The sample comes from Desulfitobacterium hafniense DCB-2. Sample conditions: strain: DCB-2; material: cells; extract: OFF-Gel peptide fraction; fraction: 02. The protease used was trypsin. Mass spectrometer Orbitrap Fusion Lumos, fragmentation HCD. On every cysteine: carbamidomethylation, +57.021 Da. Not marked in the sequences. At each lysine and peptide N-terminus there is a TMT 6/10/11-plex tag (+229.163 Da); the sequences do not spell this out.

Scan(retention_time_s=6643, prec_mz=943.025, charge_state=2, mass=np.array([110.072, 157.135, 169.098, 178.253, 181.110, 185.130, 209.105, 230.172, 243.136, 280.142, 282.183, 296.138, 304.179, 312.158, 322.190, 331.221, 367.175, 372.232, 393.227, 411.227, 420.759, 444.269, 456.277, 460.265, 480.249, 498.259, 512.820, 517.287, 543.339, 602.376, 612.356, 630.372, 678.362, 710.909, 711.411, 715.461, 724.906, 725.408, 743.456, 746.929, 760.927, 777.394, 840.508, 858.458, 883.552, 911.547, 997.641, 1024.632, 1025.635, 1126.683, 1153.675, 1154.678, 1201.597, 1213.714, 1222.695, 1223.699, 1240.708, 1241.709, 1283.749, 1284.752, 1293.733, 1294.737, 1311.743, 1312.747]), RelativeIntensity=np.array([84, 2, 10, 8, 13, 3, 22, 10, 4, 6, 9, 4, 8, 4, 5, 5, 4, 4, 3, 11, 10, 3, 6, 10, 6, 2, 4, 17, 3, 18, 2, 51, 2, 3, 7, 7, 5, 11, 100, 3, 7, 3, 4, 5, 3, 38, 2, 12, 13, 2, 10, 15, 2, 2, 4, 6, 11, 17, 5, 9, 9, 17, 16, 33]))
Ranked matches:
* TEGILPALESAHALAY, 99%
PTMs: only the fixed ones | Molecular formula: C83[13C]4H138N19[15N]O26 | Monoisotopic mass: 1884.0196 Da | Share of listed intensity explained: 76% | Bonds covered: 12 of 15 | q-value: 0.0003 | Protein match: Tryptophan synthase beta chain (trpB, B8FVH6) | Protein positions: 349-364 | Neutral mass: 1884.035 Da | Termini: one end was not made by the enzyme | Residues the ladder does not order: A13-Y16
Marked peaks:
- immonium H, 110.072
- internal-AL-CO, 157.135
- internal-PA, 169.098
- internal-AH-CO, 181.110
- internal-AL, 185.130
- internal-AH, 209.105
- intact tag, 230.172
- internal-LE, 243.136
- internal-AHA, 280.142
- internal-LPA, 282.183
- internal-SAH, 296.138
- internal-HAL, 322.190
- b1, 331.221
- internal-SAHA, 367.175
- internal-AHAL, 393.227
- internal-PALE, 411.227
- b2, 460.265
- internal-PALES, 498.259
- b3, 517.287
- a4, 602.376
- b4-H2O, 612.356
- b4, 630.372
- a5, 715.461
- b12^2, 724.906
- b5, 743.456
- b6, 840.508
- a7, 883.552
- b7, 911.547
- b8, 1024.632
- b8 iso1, 1025.635
- b9, 1153.675
- b10-H2O, 1222.695
- b10-H2O iso1, 1223.699
- b10, 1240.708
- b10 iso1, 1241.709
- a11, 1283.749
- b11-H2O, 1293.733
- b11, 1311.743